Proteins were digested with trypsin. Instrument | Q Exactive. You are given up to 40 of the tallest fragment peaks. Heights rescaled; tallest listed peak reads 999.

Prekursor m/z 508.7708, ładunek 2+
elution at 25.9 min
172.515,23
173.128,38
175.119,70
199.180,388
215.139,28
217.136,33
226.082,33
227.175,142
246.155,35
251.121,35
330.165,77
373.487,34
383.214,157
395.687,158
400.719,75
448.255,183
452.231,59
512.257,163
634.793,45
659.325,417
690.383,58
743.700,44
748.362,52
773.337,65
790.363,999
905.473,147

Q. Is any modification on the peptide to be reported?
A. No, nothing to report.

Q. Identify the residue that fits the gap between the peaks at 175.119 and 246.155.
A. Gap 71.036: alanine (A), residue mass 71.037.

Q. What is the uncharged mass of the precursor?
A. 1015.527 Da, calculated as (m/z − 1.00728) × 2.

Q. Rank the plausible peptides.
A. LIMFEHAR
Est. probability: 0.99

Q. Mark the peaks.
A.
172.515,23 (n/a)
173.128,38 (n/a)
175.119,70 (y1)
199.180,388 (a2)
215.139,28 (n/a)
217.136,33 (n/a)
226.082,33 (n/a)
227.175,142 (b2)
246.155,35 (y2)
251.121,35 (n/a)
330.165,77 (y5++)
373.487,34 (n/a)
383.214,157 (y3)
395.687,158 (y6++)
400.719,75 (n/a)
448.255,183 (n/a)
452.231,59 (y7++)
512.257,163 (y4)
634.793,45 (n/a)
659.325,417 (y5)
690.383,58 (n/a)
743.700,44 (n/a)
748.362,52 (n/a)
773.337,65 (y6-NH3)
790.363,999 (y6)
905.473,147 (n/a)

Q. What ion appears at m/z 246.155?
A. The ion y2 gives the peak at m/z 246.155; it corresponds to the last 2 residues (AR), charge 1+.

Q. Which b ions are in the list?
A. b2.

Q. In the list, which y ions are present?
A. y1, y2, y3, y4, y5, y6 and y7.